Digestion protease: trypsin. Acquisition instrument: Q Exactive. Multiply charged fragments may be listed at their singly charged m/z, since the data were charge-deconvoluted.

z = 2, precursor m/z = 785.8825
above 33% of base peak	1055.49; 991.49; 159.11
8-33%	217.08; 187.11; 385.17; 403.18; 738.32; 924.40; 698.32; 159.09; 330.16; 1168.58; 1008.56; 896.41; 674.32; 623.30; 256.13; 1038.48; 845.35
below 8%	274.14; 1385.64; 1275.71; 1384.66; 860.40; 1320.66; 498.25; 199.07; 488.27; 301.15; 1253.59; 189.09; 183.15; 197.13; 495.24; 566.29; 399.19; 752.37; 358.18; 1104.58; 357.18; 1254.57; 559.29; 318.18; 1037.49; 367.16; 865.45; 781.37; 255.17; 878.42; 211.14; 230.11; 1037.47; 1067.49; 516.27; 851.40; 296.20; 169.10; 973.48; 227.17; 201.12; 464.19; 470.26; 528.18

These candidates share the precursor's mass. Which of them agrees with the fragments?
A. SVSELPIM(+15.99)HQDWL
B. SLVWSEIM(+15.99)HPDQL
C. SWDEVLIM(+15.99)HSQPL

Candidate A: SVSELPIM(+15.99)HQDWL.

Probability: 99%
Ion assignments: 159.09: W immonium | 159.11: a2 | 169.10: b2-H2O | 183.15: internal LP-CO | 187.11: b2 | 189.09: internal SE-CO | 199.07: internal SE-H2O | 211.14: internal LP | 217.08: internal SE | 256.13: b3-H2O | 274.14: b3 | 318.18: y2 | 330.16: internal SEL | 358.18: internal PIM(+15.99) | 385.17: b4-H2O | 403.18: b4 | 488.27: a5 | 495.24: internal PIM(+15.99)H | 498.25: b5-H2O | 516.27: b5 | 528.18: internal M(+15.99)HQD | 623.30: internal PIM(+15.99)HQ | 698.32: y5 | 738.32: internal PIM(+15.99)HQD | 781.37: y6-CH4SO | 845.35: y6 | 991.49: y8-CH4SO | 1037.49: y8-H2O | 1055.49: y8 | 1104.58: y9-CH4SO | 1168.58: y9 | 1253.59: b11 | 1320.66: y11-CH4SO | 1384.66: y11